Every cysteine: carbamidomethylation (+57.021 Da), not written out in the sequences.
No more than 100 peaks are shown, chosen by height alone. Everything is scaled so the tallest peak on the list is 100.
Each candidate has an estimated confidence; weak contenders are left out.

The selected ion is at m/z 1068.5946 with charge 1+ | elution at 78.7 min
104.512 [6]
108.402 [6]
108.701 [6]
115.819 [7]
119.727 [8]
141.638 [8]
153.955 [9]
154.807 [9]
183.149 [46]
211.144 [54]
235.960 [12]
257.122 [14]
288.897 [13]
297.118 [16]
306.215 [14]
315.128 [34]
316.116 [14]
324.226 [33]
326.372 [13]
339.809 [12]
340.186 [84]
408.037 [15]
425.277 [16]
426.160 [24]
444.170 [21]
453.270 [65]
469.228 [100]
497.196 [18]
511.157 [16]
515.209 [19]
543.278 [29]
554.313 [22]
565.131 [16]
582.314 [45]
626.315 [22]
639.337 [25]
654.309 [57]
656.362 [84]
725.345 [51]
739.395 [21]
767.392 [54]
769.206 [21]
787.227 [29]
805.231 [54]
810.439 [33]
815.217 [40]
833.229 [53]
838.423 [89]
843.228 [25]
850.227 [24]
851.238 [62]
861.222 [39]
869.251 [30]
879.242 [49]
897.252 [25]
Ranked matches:
1. LPLEEGQAVL: 99%
Molecular formula: C48H81N11O16
Explained intensity: 49%
Bonds covered: 7 of 9
Measured neutral mass: 1067.587 Da
Annotated peaks:
mz,ion
211.144,b2 +LP
324.226,b3 +L
453.270,b4 +E
582.314,b5 +E
639.337,b6 +G
767.392,b7 +Q
838.423,b8 +A
183.149,a2
425.277,a4
554.313,a5
739.395,a7
810.439,a8
257.122,GQA internal
297.118,EGQ-18 internal
315.128,EGQ internal
340.186,PLE internal
444.170,EEGQ internal
469.228,PLEE internal
654.309,PLEEGQ internal

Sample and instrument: This sample is of Homo sapiens origin. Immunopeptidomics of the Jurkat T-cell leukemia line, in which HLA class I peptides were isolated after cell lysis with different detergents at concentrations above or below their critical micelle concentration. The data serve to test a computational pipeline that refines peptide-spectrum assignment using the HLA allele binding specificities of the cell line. Recorded for this sample: strain: Jurkat; material: cells; health: T-cell acute lymphoblastic leukemia; treatment: lysis with sodium deoxycholate; dose: 0.25% (w/v); extract: HLA class I immunoprecipitation (W6/32); fraction: pooled even fractions. No protease digestion was performed before the peptides were measured. The spectra were recorded on Orbitrap Fusion Lumos.